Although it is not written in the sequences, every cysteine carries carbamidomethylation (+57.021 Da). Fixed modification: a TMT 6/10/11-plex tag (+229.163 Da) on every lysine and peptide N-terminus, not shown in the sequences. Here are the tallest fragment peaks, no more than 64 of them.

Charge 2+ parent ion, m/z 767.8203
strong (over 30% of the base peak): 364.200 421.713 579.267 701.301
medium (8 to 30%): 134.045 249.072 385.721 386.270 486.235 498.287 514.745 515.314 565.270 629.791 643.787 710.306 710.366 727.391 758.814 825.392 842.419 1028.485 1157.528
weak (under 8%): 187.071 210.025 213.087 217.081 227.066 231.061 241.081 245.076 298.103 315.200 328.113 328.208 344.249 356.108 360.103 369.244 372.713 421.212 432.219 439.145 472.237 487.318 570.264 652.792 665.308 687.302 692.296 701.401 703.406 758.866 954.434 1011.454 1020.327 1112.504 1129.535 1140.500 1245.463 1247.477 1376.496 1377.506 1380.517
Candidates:
1. REPDDEGEEDD	very strong
Modifications: only the fixed ones; Matched intensity: 68%; Cleavages seen: 9 of 10; Source protein: Acidic leucine-rich nuclear phosphoprotein 32 family member A (Anp32a, O35381); Protein positions: 237-247; Neutral mass: 1533.626 Da
Peak labels: 134.045 [y1]; 187.071 [internal-EG]; 213.087 [internal-PD]; 217.081 [internal-DE-CO]; 227.066 [internal-DE-H2O]; 231.061 [y2-H2O]; 245.076 [internal-DE]; 249.072 [y2]; 328.113 [internal-PDD]; 360.103 [y3-H2O]; 386.270 [b1]; 421.713 [b5++]; 486.235 [b6++]; 487.318 [a2]; 498.287 [b2-NH3]; 514.745 [b7++]; 515.314 [b2]; 570.264 [b8-H2O++]; 579.267 [b8++]; 643.787 [b9++]; 692.296 [b10-H2O++]; 701.301 [b10++]; 710.366 [b4-NH3]; 727.391 [b4]; 758.814 [parent-H2O++]; 825.392 [b5-NH3]; 842.419 [b5]; 954.434 [b6-NH3]; 1011.454 [b7-NH3]; 1020.327 [y9]; 1028.485 [b7]; 1129.535 [a8]; 1140.500 [b8-NH3]; 1157.528 [b8]

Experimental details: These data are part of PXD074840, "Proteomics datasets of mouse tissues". Species sampled: Mus musculus. The sample: strain: C57BL/6N; sex: male and female mixed in TMT set. The proteins were cleaved with trypsin. Which instrument and fragmentation? Orbitrap Exploris 240 and HCD.